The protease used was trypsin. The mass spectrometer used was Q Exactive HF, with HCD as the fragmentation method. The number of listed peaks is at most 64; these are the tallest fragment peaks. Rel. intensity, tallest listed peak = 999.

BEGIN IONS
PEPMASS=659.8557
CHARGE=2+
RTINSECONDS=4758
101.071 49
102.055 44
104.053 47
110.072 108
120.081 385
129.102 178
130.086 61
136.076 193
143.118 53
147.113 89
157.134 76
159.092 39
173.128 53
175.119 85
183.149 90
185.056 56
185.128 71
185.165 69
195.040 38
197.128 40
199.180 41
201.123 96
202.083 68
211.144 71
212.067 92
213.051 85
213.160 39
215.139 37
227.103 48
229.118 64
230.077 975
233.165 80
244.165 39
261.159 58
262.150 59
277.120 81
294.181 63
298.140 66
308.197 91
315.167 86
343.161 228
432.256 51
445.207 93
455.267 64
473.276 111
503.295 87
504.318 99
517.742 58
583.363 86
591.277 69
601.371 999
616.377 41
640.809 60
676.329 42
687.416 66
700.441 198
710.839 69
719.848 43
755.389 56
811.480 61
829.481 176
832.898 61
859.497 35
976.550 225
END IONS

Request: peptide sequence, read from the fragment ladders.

The precursor at m/z 659.8557 with charge 2+ has a neutral mass of 1317.697 Da.

y ladder as read from the C-terminus, with water plus a proton (19.018) as the base:
y1 147.113: +128.095 = K
y2 294.181: +147.068 = F
y4 504.318: +210.137 = a mass that would fit L/I + P
y5 601.371: +97.053 = P
y6 700.441: +99.070 = V
y7 829.481: +129.040 = E
y8 976.550: +147.069 = F
Last y ion to whole peptide (MH+): 342.15 = a gap, left open

The b series is read from the N-terminus and starts from a proton (1.007):
b2 230.077: +229.070 = a mass that would fit D + N
b3 343.161: +113.084 = L/I

Result: [229.070]LFEVP[210.137]FK, incomplete where a mass is shown. L stands for leucine or isoleucine, which have the same mass.

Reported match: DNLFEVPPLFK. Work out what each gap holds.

229.070 = DN (calculated 229.070)
210.137 = PL (calculated 210.137)
Its calculated mass is 1317.697 Da, and the precursor gives 1317.697.

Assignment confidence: high, 99%
Peak assignments:
m/z 147.113: y1
m/z 294.181: y2
m/z 504.318: y4
m/z 601.371: y5
m/z 700.441: y6
m/z 829.481: y7
m/z 976.550: y8
m/z 230.077: b2
m/z 343.161: b3
m/z 129.102: y1-H2O
m/z 130.086: y1-NH3
m/z 212.067: b2-H2O
m/z 213.051: b2-NH3
m/z 202.083: a2
m/z 315.167: a3
m/z 183.149: internal PL-CO
m/z 197.128: internal VP
m/z 201.123: internal EV-CO
m/z 211.144: internal PL
m/z 229.118: internal EV
m/z 233.165: internal LF-CO
m/z 261.159: internal LF
m/z 277.120: internal FE
m/z 308.197: internal PPL
m/z 455.267: internal PPLF
m/z 102.055: imm(E)
m/z 120.081: imm(F)